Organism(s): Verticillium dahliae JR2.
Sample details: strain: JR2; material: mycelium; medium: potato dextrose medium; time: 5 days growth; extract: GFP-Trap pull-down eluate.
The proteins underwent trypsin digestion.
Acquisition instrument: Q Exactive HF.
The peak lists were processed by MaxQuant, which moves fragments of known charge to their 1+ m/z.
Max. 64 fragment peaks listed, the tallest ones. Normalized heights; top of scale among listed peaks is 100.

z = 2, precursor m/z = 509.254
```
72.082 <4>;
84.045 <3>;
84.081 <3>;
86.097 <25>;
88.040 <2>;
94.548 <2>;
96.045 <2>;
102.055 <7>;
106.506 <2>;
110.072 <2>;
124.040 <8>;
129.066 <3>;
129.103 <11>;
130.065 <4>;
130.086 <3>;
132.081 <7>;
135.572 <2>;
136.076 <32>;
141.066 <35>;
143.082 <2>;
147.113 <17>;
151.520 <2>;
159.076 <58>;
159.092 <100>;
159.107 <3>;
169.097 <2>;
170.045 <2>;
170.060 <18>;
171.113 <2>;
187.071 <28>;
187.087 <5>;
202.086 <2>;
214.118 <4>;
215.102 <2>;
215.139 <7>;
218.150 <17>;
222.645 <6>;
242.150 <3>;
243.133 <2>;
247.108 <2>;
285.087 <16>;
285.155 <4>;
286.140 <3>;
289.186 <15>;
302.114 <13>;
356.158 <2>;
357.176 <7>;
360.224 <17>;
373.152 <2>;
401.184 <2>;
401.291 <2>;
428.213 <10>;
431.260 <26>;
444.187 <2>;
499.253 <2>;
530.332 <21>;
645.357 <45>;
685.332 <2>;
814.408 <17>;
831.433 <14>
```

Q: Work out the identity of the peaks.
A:
y1: 147.113
y2: 218.150
y3: 289.186
y4: 360.224
y5: 431.260
y6: 530.332
y7: 645.357
y8: 831.433
b2: 187.071
b3: 373.152
y1-H2O: 129.103
y1-NH3: 130.086
y8-NH3: 814.408
a2: 159.076
internal-AA: 143.082
internal-VA: 171.113
internal-AAA: 214.118
internal-DV: 215.102
internal-VAA: 242.150
internal-AAAA: 285.155
internal-DVA: 286.140
internal-WD: 302.114
internal-DVAA: 357.176
internal-WDV: 401.184
imm(V): 72.082
imm(E-H2O): 84.045
imm(K-NH3): 84.081
imm(D): 88.040
imm(E): 102.055
imm(W): 159.092

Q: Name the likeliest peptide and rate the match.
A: GEWDVAAAAK
Conf.: 0.99

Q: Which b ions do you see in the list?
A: b2 and b3.